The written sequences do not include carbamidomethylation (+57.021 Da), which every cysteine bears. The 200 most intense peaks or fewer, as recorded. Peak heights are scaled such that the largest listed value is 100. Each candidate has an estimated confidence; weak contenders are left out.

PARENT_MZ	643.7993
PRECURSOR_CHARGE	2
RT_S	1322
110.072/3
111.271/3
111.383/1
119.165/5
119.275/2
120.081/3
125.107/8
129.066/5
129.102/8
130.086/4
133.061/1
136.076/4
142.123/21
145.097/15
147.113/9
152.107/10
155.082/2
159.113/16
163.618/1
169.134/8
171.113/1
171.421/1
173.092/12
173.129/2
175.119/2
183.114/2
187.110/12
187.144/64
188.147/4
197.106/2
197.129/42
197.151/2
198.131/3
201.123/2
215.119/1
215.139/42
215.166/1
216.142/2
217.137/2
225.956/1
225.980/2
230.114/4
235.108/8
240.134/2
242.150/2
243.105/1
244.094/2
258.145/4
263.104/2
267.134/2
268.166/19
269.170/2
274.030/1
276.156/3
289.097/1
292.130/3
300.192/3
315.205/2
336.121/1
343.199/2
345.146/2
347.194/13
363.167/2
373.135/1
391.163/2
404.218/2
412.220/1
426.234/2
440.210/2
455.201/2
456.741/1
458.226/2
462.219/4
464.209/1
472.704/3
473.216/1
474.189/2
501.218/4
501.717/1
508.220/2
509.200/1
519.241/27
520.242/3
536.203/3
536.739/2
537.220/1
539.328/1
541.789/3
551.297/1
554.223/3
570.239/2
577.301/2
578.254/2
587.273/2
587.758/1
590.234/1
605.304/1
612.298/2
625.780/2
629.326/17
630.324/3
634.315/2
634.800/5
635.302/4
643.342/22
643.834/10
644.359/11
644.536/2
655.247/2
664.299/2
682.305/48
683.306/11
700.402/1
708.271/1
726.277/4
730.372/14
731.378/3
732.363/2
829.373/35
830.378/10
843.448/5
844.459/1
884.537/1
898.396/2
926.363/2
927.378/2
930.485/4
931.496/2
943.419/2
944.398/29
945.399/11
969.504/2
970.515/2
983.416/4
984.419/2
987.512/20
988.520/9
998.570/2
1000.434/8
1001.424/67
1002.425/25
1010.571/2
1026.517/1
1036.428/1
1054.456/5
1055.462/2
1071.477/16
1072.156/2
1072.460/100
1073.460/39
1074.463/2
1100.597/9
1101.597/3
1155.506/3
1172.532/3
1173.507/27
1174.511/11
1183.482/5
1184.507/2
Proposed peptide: LTAGN(deam)FYGDAEK - very strong
Mods: deamidation on N5 | Elemental formula: C57H83N13O21 | Mass error: +1.1 ppm | Explained intensity: 67% | Backbone bonds with an ion: 11 of 11 | Precursor neutral mass: 1285.584 Da
Fragment assignments: 120.081 imm F, 129.066 int(AG), 129.102 y1-H2O, 130.086 y1-NH3, 136.076 imm Y, 145.097 int(TA-CO), 147.113 y1, 155.082 int(TA-H2O), 173.092 int(TA), 187.144 a2, 188.147 a2 isotope, 197.129 b2-H2O, 198.131 b2-H2O isotope, 215.139 b2, 216.142 b2 isotope, 230.114 int(TAG), 235.108 int(N(deam)F-CO), 244.094 int(AGN(deam)), 258.145 y2-H2O, 263.104 int(N(deam)F), 268.166 b3-H2O, 269.170 b3-H2O isotope, 276.156 y2, 315.205 a4, 336.121 int(YGD), 343.199 b4, 347.194 y3, 373.135 int(GDAE), 391.163 int(AGN(deam)F), 440.210 b5-H2O, 458.226 b5, 462.219 y4, 472.704 y8²⁺, 501.218 y9²⁺, 501.717 y9²⁺ isotope, 519.241 y5, 520.242 y5 isotope, 536.739 y10²⁺, 578.254 y11-H2O²⁺, 634.800 precursor-H2O²⁺, 635.302 precursor-H2O²⁺ isotope, 664.299 y6-H2O, 682.305 y6, 683.306 y6 isotope, 829.373 y7, 830.378 y7 isotope, 927.378 y8-NH3, 944.398 y8, 945.399 y8 isotope, 983.416 y9-H2O, 984.419 y9-H2O isotope, 1001.424 y9, 1002.425 y9 isotope, 1054.456 y10-H2O, 1055.462 y10-H2O isotope, 1072.460 y10, 1073.460 y10 isotope, 1074.463 y10 2nd isotope, 1155.506 y11-H2O, 1173.507 y11, 1174.511 y11 isotope

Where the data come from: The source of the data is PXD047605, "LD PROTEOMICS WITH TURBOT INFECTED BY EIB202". Sample from Scophthalmus maximus. Sample details: material: liver lipid droplets; time: 48 hours post-injection; treatment: PBS injection (control). The protease used was trypsin. Mass spectrometer: Q Exactive HF. Fragmentation method: HCD.